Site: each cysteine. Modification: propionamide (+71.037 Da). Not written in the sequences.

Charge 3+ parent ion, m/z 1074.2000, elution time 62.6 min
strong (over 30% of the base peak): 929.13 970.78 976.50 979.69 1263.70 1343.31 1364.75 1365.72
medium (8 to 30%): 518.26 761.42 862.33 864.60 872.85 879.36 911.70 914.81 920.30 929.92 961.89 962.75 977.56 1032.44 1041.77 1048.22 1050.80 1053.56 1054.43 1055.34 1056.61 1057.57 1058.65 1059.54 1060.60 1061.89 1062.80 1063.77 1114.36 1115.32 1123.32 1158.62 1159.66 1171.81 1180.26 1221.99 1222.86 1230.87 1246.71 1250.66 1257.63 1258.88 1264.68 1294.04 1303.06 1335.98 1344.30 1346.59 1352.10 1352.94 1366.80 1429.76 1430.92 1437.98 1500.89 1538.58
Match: VTRPNGGDLFTVGDAENITWTNTGSVGNSLK (prob. 99%)
Mods: none; Formula: C138H218N40O49; Theoretical neutral mass: 3219.5796 Da; Order not shown by the fragments: V1-F10, G13-D14, A15-I18, W20-T21, G24-V26, G27-N28, S29-K31
Ions assigned: 518.26 (y5) | 761.42 (y8) | 862.33 (y9) | 976.50 (y10) | 1263.70 (y12) | 1364.75 (y13) | 1057.57 (b10) | 1158.62 (b11) | 1257.63 (b12) | 1429.76 (b14) | 929.13 (b18++) | 979.69 (b19++) | 1123.32 (b21++) | 1180.26 (b22++) | 1230.87 (b23++) | 1352.10 (b26++) | 1437.98 (b28++) | 1059.54 (y11-H2O) | 1343.31 (b26-H2O++) | 977.56 (y10 isotope) | 1159.66 (b11 isotope) | 1264.68 (y12 isotope) | 1365.72 (y13 isotope) | 1430.92 (b14 isotope)

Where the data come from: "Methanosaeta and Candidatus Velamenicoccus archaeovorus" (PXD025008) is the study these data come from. Conditions of this sample: run type: fraction series; organism: Methanosaeta and Candidatus Velamenicoccus archaeovorus (enrichment culture); material: cells; medium: methanogenic medium with limonene as carbon source; fraction: gel slice 01. Digestion: trypsin. Measured on LTQ Orbitrap Velos (CID). Fragments were measured at unit resolution, so match them within 0.5 m/z.